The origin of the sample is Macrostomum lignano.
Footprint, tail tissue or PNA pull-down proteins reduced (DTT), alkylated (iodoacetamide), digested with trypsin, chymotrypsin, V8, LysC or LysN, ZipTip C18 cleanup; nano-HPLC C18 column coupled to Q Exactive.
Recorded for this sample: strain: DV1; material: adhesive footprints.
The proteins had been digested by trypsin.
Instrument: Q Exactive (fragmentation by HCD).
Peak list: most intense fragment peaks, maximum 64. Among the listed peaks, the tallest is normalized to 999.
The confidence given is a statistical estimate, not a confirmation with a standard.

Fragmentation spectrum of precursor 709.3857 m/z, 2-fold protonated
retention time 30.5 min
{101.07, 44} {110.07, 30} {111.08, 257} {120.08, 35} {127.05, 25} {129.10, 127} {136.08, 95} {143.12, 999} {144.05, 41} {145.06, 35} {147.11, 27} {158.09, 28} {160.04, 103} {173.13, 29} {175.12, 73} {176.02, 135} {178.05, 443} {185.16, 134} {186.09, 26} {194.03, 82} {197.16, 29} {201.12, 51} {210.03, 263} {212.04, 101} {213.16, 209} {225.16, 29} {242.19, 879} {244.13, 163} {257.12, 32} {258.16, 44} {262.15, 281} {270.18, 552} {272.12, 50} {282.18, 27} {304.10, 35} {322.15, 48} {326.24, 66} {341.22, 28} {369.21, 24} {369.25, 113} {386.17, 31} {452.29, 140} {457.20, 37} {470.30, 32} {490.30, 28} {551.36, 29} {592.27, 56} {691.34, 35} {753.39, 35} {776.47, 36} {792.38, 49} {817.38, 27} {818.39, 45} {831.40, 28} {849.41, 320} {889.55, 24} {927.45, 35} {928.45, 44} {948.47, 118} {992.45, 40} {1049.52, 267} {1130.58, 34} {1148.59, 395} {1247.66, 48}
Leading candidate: [Carbamidomethyl]-IVVTVGTVTNDSR - 75%
Peak assignments: 143.12 = a1 | 158.09 = y1-NH3 | 173.13 = VT-CO internal | 175.12 = y1 | 201.12 = VT internal | 242.19 = a2 | 262.15 = y2 | 270.18 = b2 | 369.25 = b3 | 452.29 = b4-H2O | 470.30 = b4 | 551.36 = b5-H2O | 592.27 = y5 | 691.34 = y6 | 792.38 = y7 | 831.40 = y8-H2O | 849.41 = y8 | 948.47 = y9 | 1049.52 = y10 | 1130.58 = y11-H2O | 1148.59 = y11 | 1247.66 = y12